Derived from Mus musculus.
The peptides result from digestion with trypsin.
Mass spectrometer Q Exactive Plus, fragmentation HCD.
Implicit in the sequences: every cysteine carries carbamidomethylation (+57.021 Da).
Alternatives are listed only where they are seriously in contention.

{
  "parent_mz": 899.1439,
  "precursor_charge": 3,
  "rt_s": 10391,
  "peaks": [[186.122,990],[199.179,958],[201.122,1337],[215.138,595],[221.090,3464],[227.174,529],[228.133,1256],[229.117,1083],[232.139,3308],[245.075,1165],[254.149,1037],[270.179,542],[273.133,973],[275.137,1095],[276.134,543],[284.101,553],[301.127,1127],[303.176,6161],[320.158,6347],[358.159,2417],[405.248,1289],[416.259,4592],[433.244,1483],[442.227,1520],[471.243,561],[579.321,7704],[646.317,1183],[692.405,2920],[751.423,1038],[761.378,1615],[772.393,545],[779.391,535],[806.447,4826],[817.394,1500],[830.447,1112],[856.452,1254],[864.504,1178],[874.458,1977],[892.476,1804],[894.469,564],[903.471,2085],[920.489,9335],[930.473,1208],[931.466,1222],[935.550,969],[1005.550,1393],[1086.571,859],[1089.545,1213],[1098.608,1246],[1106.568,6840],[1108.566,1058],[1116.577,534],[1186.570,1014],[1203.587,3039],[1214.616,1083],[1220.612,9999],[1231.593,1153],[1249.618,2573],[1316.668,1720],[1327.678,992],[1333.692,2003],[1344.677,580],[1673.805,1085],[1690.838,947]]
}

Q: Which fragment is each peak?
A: y(2) = 232.139; y(3) = 303.176; y(4) = 416.259; y(5) = 579.321; y(6) = 692.405; y(7) = 806.447; y(8) = 920.489; y(9) = 1106.568; y(10) = 1220.612; y(11) = 1333.692; y(14) = 1690.838; b(2) = 221.090; b(3) = 320.158; b(4) = 433.244; b(8) = 779.391; b(9) = 892.476; b(10) = 1005.550; b(12) = 1249.618; y(8)-NH3 = 903.471; y(9)-NH3 = 1089.545; y(10)-NH3 = 1203.587; y(11)-NH3 = 1316.668; y(13)-H2O²⁺ = 772.393; y(14)-NH3 = 1673.805; b(8)-H2O = 761.378; b(9)-H2O = 874.458; b(11)-H2O = 1116.577; a(4) = 405.248; LI-CO internal = 199.179; IS internal = 201.122; TL internal = 215.138; LI internal = 227.174; LN internal = 228.133; DL internal = 229.117; ED internal = 245.075; GVI internal = 270.179; NW-CO internal = 273.133; NW internal = 301.127; IED internal = 358.159; LIED internal = 471.243

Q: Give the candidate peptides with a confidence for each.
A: YGVISTGTLIEDLLNWNNLYIAGR, probability 99%

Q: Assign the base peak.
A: m/z 1220.612 is assigned as y(10), that is, the last 10 residues (NWNNLYIAGR), charge 1+.

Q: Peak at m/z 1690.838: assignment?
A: m/z 1690.838 is assigned as y(14), that is, the last 14 residues (EDLLNWNNLYIAGR), charge 1+.

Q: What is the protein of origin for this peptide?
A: Phosphatidate cytidylyltransferase, mitochondrial (Tamm41, Q3TUH1), residues 110 to 133.